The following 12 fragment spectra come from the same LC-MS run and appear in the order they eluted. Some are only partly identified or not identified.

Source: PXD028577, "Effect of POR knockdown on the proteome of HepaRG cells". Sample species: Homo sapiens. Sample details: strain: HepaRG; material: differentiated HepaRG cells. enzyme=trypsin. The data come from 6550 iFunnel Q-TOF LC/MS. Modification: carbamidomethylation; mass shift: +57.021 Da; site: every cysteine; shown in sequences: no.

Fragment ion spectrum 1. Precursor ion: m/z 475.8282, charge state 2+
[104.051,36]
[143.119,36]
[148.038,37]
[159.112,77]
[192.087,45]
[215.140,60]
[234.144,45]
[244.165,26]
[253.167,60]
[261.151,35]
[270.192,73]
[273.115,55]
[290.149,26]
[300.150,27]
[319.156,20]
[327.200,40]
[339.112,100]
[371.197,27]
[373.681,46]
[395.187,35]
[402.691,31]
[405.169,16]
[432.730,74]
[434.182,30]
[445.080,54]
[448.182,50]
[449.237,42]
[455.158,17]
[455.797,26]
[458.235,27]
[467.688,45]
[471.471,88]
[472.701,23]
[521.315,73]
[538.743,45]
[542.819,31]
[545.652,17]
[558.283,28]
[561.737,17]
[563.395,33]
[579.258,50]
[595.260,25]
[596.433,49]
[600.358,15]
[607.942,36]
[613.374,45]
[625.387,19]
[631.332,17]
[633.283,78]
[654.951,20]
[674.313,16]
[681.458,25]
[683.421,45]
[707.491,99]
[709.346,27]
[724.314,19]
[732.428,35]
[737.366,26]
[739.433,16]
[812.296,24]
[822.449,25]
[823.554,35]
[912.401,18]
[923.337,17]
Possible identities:
1. LRIVKPPK	moderate
Assigned peaks: [(244.165, "y2"), (253.167, "b2-NH3"), (270.192, "b2"), (681.458, "y6"), (707.491, "b6")]

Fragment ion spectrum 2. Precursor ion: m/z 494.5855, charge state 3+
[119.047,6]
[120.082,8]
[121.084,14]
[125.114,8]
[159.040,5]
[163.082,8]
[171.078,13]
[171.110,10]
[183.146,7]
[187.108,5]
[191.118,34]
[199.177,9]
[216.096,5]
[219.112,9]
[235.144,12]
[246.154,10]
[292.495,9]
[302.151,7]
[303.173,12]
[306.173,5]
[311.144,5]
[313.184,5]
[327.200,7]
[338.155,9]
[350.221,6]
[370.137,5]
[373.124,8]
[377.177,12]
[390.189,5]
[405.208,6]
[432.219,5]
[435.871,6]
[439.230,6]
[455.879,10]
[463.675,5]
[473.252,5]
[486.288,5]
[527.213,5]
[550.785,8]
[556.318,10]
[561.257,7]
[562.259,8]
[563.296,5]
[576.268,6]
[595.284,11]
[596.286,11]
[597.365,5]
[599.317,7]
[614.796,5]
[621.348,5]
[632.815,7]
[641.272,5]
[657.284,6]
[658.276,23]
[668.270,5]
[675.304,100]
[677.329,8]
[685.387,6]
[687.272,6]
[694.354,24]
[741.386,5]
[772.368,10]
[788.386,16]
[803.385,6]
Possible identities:
1. AFYVNVLNEEQR	very strong
Modified residues: none; Theoretical neutral mass: 1480.7310 Da; Mass error: +2.4 ppm; Protein's organism: Homo sapiens; Order taken from the database: A1-F2, V4-N5, Q11-R12
Assigned peaks: [(120.082, "imm. F"), (191.118, "a2"), (219.112, "b2"), (303.173, "y2"), (313.184, "internal VNV"), (327.200, "internal NVL"), (338.155, "y5++"), (377.177, "internal YVN"), (432.219, "y3"), (550.785, "y9++"), (561.257, "y4"), (595.284, "b5"), (657.284, "y5-H2O"), (658.276, "y5-NH3"), (675.304, "y5"), (677.329, "b6-NH3"), (694.354, "b6"), (788.386, "y6")]

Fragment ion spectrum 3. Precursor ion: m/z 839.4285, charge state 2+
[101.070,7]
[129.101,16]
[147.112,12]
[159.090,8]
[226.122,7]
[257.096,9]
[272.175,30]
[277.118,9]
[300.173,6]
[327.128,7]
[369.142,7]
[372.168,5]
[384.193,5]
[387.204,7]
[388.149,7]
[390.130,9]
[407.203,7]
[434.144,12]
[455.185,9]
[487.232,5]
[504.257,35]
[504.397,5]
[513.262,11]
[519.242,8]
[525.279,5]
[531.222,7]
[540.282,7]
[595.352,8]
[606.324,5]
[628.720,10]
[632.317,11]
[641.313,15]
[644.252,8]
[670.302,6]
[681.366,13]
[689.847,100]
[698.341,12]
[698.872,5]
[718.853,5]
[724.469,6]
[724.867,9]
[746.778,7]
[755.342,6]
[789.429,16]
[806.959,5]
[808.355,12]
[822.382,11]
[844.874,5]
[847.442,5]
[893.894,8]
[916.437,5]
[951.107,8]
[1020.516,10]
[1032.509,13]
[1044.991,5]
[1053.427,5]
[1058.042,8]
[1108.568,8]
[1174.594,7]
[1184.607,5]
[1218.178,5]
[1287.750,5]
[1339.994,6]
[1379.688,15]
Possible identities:
1. WLPQNDLLGHPMTR	strong
Modified residues: none; Theoretical neutral mass: 1676.8457 Da; Mass error: -1.9 ppm; Order taken from the database: W1-L2, P3-Q4, N5-L8, M12-R14
Assigned peaks: [(101.070, "imm. Q"), (159.090, "imm. W"), (272.175, "a2"), (300.173, "b2"), (407.203, "y3"), (455.185, "internal PQND"), (487.232, "y4-NH3"), (504.257, "y4"), (525.279, "b4"), (632.317, "y11-H2O++"), (641.313, "y5"), (689.847, "y12++"), (698.341, "y6"), (1020.516, "b9-NH3"), (1174.594, "b10")]

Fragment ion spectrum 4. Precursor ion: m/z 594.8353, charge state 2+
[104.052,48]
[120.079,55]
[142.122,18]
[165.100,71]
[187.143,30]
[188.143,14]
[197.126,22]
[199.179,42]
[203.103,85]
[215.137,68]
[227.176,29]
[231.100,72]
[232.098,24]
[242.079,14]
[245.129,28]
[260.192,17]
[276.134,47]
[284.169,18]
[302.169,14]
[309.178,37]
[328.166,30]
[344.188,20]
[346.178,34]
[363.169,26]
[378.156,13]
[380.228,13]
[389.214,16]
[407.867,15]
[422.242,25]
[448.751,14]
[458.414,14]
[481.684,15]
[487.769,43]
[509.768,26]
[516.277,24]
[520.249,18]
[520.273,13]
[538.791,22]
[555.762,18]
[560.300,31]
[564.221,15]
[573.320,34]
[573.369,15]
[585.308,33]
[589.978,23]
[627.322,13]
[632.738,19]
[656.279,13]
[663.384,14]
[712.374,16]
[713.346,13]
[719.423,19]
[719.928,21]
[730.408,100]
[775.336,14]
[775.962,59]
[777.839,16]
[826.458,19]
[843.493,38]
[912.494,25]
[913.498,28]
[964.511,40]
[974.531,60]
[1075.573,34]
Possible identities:
1. ITMLGIQGDLK	very strong
Modified residues: none; Theoretical neutral mass: 1187.6584 Da; Mass error: -2.0 ppm; Protein's organism: Homo sapiens; Order taken from the database: Q7-D9, L10-K11
Assigned peaks: [(104.052, "imm. M"), (187.143, "a2"), (197.126, "b2-H2O"), (215.137, "b2"), (260.192, "y2"), (328.166, "b3-H2O"), (346.178, "b3"), (422.242, "y8++"), (487.769, "y9++"), (516.277, "b5"), (560.300, "y5"), (730.408, "y7"), (826.458, "y8-NH3"), (843.493, "y8"), (974.531, "y9"), (1075.573, "y10")]

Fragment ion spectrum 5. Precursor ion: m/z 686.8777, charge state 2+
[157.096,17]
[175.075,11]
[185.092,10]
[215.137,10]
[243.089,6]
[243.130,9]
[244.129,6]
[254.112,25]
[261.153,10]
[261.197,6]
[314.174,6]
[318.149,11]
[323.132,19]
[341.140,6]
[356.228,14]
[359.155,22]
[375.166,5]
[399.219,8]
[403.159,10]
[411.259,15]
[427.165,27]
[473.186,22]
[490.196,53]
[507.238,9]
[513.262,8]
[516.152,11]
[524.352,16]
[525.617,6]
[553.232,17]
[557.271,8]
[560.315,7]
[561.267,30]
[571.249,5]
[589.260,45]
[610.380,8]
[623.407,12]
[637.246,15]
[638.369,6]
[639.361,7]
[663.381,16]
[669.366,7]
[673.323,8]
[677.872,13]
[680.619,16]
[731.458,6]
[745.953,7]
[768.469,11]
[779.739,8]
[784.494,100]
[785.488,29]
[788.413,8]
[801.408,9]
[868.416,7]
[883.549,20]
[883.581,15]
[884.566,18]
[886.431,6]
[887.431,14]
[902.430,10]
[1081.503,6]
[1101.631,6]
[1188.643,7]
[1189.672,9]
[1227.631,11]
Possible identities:
1. SPSSMVPSILINK	very strong
Modified residues: none; Theoretical neutral mass: 1371.7432 Da; Mass error: -1.7 ppm; Protein's organism: Homo sapiens; Order taken from the database: S1-P2, P7-I9, N12-K13
Assigned peaks: [(157.096, "a2"), (185.092, "b2"), (244.129, "a3"), (254.112, "b3-H2O"), (261.153, "y2"), (318.149, "internal SMV"), (341.140, "b4-H2O"), (356.228, "y3-H2O"), (359.155, "b4"), (411.259, "internal PSIL"), (490.196, "b5"), (561.267, "a6"), (571.249, "b6-H2O"), (589.260, "b6"), (677.872, "parent-H2O++"), (784.494, "y7"), (868.416, "b9-H2O"), (883.549, "y8"), (886.431, "b9"), (1101.631, "y10"), (1188.643, "y11")]

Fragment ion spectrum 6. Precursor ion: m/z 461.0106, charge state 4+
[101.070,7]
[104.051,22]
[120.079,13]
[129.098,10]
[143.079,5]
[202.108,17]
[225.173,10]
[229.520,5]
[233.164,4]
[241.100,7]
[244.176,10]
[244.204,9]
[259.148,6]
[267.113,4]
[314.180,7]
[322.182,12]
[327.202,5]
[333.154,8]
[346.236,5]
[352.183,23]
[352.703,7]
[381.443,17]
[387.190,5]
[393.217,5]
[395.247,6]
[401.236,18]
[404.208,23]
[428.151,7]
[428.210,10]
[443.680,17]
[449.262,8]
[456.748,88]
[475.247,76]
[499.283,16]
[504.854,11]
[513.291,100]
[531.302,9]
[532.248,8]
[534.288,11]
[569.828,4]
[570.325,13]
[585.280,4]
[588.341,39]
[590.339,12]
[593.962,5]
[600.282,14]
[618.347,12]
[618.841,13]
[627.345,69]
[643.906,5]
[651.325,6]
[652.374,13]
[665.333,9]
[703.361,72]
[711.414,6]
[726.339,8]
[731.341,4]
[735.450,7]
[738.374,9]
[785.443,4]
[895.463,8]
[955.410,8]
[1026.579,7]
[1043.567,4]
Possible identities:
1. KYEHLLQLLDLAQEK	strong
Modified residues: none; Theoretical neutral mass: 1840.0094 Da; Mass error: +2.1 ppm; Protein's organism: Homo sapiens; Order taken from the database: K1-Q7, Q13-K15
Assigned peaks: [(101.070, "imm. Q"), (352.183, "y6++"), (387.190, "y3-NH3"), (393.217, "a3"), (404.208, "y3"), (428.210, "internal DLAQ"), (456.748, "b7++"), (475.247, "y4"), (513.291, "b8++"), (569.828, "b9++"), (570.325, "y5-H2O"), (588.341, "y5"), (618.347, "b10-H2O++"), (618.841, "b10-NH3++"), (627.345, "b10++"), (703.361, "y6"), (895.463, "b7-NH3")]

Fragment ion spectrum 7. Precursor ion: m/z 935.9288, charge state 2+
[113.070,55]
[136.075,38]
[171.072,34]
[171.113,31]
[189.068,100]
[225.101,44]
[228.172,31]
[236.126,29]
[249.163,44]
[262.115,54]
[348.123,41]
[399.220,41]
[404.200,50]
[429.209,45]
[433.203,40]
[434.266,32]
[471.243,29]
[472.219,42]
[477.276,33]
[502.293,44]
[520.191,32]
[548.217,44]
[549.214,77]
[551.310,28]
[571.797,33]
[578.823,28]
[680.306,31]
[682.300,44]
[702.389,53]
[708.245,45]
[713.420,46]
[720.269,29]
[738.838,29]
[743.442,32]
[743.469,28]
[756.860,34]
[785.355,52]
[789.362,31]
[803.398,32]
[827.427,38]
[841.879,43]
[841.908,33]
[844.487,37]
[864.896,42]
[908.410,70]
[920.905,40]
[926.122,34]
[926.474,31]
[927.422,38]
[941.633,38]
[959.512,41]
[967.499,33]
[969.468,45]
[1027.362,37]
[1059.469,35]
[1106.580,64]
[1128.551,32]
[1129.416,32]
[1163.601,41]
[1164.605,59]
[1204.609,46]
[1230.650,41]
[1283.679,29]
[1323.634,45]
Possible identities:
1. GMLDMCGFDTGALDVIR	very strong
Modified residues: only the fixed ones; Theoretical neutral mass: 1869.8423 Da; Mass error: +0.4 ppm; Protein's organism: Homo sapiens; Order taken from the database: G1-M2, D4-M5, G11-L13, D14-R17
Assigned peaks: [(189.068, "b2"), (399.220, "internal ALDV"), (502.293, "y4"), (520.191, "internal LDMC"), (548.217, "b5"), (708.245, "b6"), (743.442, "y7"), (785.355, "y14++"), (841.908, "y15++"), (844.487, "y8"), (927.422, "parent-NH3++"), (959.512, "y9"), (1027.362, "b9"), (1106.580, "y10"), (1163.601, "y11"), (1164.605, "y11 iso1"), (1323.634, "y12")]

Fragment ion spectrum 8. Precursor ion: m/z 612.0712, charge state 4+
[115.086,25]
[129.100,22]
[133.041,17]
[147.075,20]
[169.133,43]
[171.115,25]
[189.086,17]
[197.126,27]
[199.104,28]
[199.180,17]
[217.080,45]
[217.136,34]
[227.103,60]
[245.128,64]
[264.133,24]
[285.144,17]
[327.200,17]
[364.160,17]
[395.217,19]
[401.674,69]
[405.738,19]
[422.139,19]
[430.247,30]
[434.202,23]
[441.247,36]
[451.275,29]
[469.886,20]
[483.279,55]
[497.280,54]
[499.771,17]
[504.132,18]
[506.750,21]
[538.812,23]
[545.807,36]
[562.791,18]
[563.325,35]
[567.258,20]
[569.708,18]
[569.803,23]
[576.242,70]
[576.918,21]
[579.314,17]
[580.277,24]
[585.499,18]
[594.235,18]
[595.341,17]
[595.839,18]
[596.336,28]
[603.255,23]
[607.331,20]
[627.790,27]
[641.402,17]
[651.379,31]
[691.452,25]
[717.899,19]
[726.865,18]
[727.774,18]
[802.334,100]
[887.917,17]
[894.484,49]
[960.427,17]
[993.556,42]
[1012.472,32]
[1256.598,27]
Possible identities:
1. AVVHGILM[Oxidation]GVPVPFPIPEPDGCK	strong
Modified residues: oxidation on M8; Theoretical neutral mass: 2444.2596 Da; Mass error: -1.6 ppm; Protein's organism: Homo sapiens; Order taken from the database: A1-V2, V3-G9, P15-I16, P17-E18, P19-D20, G21-K23
Assigned peaks: [(171.115, "b2"), (364.160, "y3"), (401.674, "y7++"), (441.247, "internal PVPF"), (497.280, "b10++"), (545.807, "b11++"), (576.242, "y5"), (580.277, "y10++"), (595.341, "b12++"), (595.839, "b12++ iso1"), (726.865, "y13++"), (802.334, "y7"), (894.484, "b9"), (993.556, "b10"), (1012.472, "y9"), (1256.598, "y11")]

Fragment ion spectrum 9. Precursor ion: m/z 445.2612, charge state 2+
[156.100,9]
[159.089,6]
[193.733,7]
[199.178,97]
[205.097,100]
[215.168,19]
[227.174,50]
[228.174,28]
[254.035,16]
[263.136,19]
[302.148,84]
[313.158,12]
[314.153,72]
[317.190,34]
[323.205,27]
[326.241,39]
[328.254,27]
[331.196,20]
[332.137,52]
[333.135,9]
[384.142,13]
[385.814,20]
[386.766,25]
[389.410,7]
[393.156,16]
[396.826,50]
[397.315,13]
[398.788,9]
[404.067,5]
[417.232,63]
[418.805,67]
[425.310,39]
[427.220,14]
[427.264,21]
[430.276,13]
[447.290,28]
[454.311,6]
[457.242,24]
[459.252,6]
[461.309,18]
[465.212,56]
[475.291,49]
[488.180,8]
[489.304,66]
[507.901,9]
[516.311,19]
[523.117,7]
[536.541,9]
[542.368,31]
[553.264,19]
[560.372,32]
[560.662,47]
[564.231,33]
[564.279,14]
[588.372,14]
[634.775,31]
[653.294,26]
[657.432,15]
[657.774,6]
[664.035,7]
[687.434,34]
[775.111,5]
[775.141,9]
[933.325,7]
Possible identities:
1. GFPLGLSAK	strong
Modified residues: none; Theoretical neutral mass: 888.5069 Da; Mass error: +1.1 ppm; Protein's organism: Homo sapiens; Order taken from the database: G1-F2, G5-K9
Assigned peaks: [(205.097, "b2"), (302.148, "b3"), (475.291, "y5"), (588.372, "y6")]

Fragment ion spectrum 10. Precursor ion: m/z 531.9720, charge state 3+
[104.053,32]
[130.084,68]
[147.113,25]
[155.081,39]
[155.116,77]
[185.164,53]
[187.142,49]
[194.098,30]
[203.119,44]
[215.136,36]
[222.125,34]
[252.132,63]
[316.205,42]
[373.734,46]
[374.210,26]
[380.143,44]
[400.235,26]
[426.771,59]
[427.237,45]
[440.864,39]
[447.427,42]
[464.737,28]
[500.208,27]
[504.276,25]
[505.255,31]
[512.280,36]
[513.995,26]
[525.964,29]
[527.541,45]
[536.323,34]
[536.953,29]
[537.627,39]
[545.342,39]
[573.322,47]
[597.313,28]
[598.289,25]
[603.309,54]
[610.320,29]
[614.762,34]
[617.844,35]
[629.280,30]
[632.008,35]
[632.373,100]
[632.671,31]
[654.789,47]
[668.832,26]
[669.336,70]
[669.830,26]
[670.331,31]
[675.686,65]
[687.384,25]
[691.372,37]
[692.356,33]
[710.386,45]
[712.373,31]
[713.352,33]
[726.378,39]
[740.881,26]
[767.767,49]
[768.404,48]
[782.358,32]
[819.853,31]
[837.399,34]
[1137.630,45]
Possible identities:
1. VLFPATGYLSIVWK	strong
Modified residues: none; Theoretical neutral mass: 1592.8967 Da; Mass error: -1.6 ppm; Protein's organism: Homo sapiens; Order taken from the database: V1-L2, A5-L9, I11-W13
Assigned peaks: [(130.084, "y1-NH3"), (147.113, "y1"), (185.164, "a2"), (525.964, "parent-H2O+++"), (545.342, "y4"), (617.844, "y11++"), (632.373, "y5"), (691.372, "y12++"), (1137.630, "y10")]

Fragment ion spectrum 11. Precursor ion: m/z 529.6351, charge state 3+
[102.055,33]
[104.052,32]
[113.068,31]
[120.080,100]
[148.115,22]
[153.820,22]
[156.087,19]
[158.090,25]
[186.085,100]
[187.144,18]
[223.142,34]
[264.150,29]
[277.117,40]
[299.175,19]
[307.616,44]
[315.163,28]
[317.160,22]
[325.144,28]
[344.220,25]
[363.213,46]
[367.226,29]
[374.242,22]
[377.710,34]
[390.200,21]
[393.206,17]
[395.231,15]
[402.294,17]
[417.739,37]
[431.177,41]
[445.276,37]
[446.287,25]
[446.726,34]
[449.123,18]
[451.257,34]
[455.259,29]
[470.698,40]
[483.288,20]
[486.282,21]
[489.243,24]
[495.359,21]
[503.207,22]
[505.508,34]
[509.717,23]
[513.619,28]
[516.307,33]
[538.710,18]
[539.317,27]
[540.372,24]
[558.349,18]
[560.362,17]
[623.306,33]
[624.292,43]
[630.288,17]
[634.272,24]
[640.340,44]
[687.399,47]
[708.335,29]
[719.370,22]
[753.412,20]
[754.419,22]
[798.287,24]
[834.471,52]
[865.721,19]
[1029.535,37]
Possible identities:
1. ANLINNIFELAGLGK	very strong
Modified residues: none; Theoretical neutral mass: 1585.8828 Da; Mass error: +0.4 ppm; Protein's organism: Homo sapiens; Order taken from the database: A1-N2, L3-N6, G12-K15
Assigned peaks: [(102.055, "imm. E"), (120.080, "imm. F"), (158.090, "a2"), (186.085, "b2"), (223.142, "y5++"), (374.242, "y4"), (390.200, "internal IFE"), (395.231, "b4-NH3"), (417.739, "y8++"), (445.276, "y5"), (455.259, "internal NLIN"), (489.243, "internal NNIF"), (640.340, "b6"), (687.399, "y7"), (834.471, "y8"), (1029.535, "b9")]

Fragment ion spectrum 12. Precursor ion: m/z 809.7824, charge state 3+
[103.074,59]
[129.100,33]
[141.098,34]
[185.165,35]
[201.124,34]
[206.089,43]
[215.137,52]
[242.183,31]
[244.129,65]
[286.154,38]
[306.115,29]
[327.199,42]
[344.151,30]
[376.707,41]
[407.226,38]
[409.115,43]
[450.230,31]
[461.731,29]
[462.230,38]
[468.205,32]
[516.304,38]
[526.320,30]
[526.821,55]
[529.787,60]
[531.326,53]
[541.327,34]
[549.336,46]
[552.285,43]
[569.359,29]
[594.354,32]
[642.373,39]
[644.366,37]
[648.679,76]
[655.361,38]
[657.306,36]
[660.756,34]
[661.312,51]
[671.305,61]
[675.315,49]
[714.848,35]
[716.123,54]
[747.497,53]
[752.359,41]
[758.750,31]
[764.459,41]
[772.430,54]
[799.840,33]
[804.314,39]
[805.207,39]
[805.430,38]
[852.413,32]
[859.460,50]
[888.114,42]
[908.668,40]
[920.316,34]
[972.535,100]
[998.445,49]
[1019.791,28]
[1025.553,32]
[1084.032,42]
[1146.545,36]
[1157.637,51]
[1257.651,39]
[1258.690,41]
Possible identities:
1. VQVLTAGSLMGLGDIISQQLVER	strong
Modified residues: none; Theoretical neutral mass: 2426.3203 Da; Mass error: +2.1 ppm; Protein's organism: Homo sapiens; Order taken from the database: V1-V3, L4-T5, A6-L12, G13-I15, L20-R23
Assigned peaks: [(286.154, "y2-H2O"), (327.199, "b3"), (516.304, "y4"), (541.327, "b5"), (594.354, "b6-H2O"), (644.366, "y5"), (772.430, "y6"), (859.460, "y7"), (972.535, "y8"), (1257.651, "y11")]